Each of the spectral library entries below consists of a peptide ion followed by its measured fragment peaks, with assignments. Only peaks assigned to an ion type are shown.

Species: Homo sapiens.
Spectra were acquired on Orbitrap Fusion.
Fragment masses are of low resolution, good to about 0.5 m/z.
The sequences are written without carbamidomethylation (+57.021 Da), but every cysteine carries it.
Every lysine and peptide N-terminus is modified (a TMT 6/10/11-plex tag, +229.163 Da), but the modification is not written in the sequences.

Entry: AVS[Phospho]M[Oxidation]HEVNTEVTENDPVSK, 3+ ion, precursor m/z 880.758
330.25 8 y4(2+)
376.22 24 y1
441.83 37 b6-H3PO4(2+)
463.22 33 y2
464.17 9 y2 M+1
491.32 19 b7-H3PO4(2+)
540.19 11 b7(2+)
548.42 20 b8-H3PO4(2+)
616.24 10 b4-H3PO4
638.86 10 b9-H2O(2+)
659.30 100 y4
660.33 32 y4 M+1
663.43 21 b10-H3PO4(2+)
712.36 13 b10(2+)
774.29 10 y5
888.42 15 y6
889.46 10 y6 M+1
1118.51 16 y8
1119.49 10 y8 M+1
Est. probability: 99%